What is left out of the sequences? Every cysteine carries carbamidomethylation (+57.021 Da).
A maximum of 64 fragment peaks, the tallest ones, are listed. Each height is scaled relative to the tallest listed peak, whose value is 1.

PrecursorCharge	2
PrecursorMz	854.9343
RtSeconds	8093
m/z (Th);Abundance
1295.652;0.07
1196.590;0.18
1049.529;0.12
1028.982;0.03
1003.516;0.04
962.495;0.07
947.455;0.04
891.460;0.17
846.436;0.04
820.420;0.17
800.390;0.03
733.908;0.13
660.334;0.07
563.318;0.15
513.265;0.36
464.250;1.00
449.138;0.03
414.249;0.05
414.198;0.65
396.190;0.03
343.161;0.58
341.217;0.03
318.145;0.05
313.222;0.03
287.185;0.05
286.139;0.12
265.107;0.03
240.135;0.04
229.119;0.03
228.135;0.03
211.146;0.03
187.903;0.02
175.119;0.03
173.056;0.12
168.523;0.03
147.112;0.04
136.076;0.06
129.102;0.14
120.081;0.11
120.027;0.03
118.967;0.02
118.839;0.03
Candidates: {"(+43.01)-ELGAVFSAAGAEVPGYK": "90%"}
PTMs: carbamylation on the N-terminus
Chemical formula: C77H117N19O25
Theoretical neutral mass: 1707.8468 Da
Intensity explained: 87%
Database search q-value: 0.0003
Source protein: Uncharacterized protein (NEMVEDRAFT_v1g167354, A7S7E1)
Protein positions: 38-54
Precursor neutral mass: 1707.854 Da
Residues the ladder does not order: G10-E12, P14-Y16
Identified fragments: 147.112 y1 | 464.250 y4 | 563.318 y5 | 820.420 y8 | 891.460 y9 | 962.495 y10 | 1049.529 y11 | 1196.590 y12 | 1295.652 y13 | 173.056 b1 | 286.139 b2 | 343.161 b3 | 414.198 b4 | 513.265 b5 | 660.334 b6 | 129.102 y1-H2O | 396.190 b4-H2O | 800.390 b8-H2O | 228.135 int. GAV | 229.119 int. EV | 318.145 int. PGY | 341.217 int. LGAV | 120.081 immonium F | 136.076 immonium Y

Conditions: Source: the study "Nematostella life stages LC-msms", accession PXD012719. The sample under study is from Nematostella vectensis. The digesting enzyme was trypsin. Acquired on Q Exactive with HCD.